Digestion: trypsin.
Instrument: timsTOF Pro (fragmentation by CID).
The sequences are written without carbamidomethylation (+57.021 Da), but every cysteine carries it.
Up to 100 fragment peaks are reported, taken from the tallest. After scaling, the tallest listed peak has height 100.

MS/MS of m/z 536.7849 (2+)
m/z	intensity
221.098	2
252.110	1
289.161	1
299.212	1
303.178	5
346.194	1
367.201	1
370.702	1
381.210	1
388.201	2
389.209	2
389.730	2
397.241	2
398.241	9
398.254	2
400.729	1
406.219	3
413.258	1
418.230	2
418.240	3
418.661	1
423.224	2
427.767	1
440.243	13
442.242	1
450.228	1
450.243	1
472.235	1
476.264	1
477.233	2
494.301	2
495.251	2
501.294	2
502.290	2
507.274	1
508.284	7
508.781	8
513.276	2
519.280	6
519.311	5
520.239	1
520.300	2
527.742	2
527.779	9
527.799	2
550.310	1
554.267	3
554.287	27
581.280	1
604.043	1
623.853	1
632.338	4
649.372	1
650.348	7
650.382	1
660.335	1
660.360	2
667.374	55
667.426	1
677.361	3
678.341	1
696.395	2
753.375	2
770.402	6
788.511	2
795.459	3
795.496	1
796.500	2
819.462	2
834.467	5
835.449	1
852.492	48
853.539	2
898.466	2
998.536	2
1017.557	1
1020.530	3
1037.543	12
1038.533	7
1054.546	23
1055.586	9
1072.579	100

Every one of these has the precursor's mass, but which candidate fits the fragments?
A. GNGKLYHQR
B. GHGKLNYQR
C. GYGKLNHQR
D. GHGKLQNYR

Result: C, GYGKLNHQR.

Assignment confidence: confident
Fragment assignments: 303.178 = y2 +QR; 440.243 = y3 +H; 554.287 = y4 +N; 667.374 = y5 +L; 398.241 = y6++ +K; 852.492 = y7 +G; 508.284 = y8++ +Y; 221.098 = b2 +GY; 406.219 = b4 +GK; 770.402 = b7 +LNH; 898.466 = b8 +Q; 650.348 = y5-NH3; 389.730 = y6-NH3++; 418.240 = y7-NH3++; 998.536 = y8-NH3; 388.201 = b4-H2O; 501.294 = b5-H2O; 753.375 = b7-NH3; 1072.579 = precursor; 299.212 = int GKL; 413.258 = int GKLN; 508.781 = y8++ 13C